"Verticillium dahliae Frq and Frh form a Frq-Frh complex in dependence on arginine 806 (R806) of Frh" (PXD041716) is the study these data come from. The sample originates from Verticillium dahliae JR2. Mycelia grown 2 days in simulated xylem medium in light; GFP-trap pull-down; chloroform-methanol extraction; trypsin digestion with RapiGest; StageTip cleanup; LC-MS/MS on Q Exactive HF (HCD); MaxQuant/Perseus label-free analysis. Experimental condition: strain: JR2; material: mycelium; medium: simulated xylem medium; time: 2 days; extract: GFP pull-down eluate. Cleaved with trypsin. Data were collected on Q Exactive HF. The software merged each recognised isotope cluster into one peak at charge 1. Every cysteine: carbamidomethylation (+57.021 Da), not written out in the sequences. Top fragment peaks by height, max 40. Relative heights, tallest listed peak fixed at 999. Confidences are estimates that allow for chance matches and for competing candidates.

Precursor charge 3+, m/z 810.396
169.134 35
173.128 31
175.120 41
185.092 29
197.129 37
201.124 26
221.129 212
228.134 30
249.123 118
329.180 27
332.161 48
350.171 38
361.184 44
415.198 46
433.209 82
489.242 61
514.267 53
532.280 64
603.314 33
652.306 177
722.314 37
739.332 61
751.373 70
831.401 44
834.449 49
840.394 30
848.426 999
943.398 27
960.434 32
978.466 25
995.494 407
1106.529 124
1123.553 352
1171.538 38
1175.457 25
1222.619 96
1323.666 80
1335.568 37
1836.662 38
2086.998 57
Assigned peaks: y1 +R = 175.12, y3 +GE = 361.18, y4 +Q = 489.24, y5 +Y = 652.31, y6 +V = 751.37, y7 +P = 848.43, y8 +F = 995.49, y9 +Q = 1123.55, y10 +V = 1222.62, y11 +T = 1323.67, b2 +TF = 249.12, b3 +T = 350.17, y7-NH3 = 831.40, b3-H2O = 332.16, b4-H2O = 433.21, b5-H2O = 532.28, b6-H2O = 603.31, b9-H2O = 960.43, a2 = 221.13, internal-PV-CO = 169.13, internal-TV-CO = 173.13, internal-PV = 197.13, internal-TV = 201.12, internal-VQ = 228.13, internal-QTV = 329.18
Possible peptides:
#1 TFTTVADNQQTVQFPVYQGER	very high, 99%
Elemental formula: C107H161N29O36
Calculated mass: 2428.1659 Da
Share of listed intensity explained: 82%
Cleavages seen: 12 of 20
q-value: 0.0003
Measured neutral mass: 2428.166 Da
Order not shown by the fragments: T1-F2, T4-Q10, G19-E20